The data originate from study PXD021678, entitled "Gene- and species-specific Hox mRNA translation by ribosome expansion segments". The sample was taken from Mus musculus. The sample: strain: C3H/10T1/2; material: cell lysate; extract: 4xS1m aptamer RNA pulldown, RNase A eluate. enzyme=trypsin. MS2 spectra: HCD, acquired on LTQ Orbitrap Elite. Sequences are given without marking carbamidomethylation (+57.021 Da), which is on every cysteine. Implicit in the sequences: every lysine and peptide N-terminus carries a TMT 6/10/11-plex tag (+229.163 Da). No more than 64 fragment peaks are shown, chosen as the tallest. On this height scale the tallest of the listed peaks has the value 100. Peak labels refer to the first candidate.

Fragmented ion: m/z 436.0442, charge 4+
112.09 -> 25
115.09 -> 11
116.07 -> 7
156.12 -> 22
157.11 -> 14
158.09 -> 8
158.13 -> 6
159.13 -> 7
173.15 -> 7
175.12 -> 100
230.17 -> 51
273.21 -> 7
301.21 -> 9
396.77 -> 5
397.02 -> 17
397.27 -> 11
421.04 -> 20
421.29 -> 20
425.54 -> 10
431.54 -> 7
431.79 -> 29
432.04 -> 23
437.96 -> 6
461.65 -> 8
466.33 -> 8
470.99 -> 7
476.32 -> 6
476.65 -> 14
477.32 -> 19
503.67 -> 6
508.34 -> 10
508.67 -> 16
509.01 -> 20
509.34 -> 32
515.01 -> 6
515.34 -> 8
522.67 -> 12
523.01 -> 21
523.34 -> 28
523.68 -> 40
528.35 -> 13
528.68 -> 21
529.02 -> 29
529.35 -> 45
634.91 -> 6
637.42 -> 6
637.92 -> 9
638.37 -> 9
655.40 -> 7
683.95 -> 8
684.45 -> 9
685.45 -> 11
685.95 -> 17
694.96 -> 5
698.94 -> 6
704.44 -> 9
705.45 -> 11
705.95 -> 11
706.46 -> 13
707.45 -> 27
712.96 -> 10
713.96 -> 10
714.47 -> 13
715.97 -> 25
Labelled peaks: 112.09 (imm(R-NH3)), 157.11 (y1-H2O), 158.09 (y1-NH3), 175.12 (y1), 230.17 (cleaved tag), 273.21 (a1), 301.21 (b1), 431.54 (precursor-H2O^4), 431.79 (precursor-NH3^4), 432.04 (precursor-NH3^4 iso1), 437.96 (b7^3), 470.99 (b8^3), 655.40 (y6)
Candidates:
1. AAKKPAGVRR, high, 99%
Mods: only the fixed ones
Formula: C69[13C]12H144N21[15N]3O17
Precursor error: +1.3 ppm
Backbone bonds with an ion: 5 of 9
From protein: Histone H1.2 (H1-2, P15864)
Residues: 24-33
Order not shown by the fragments: A2-K4, P5-G7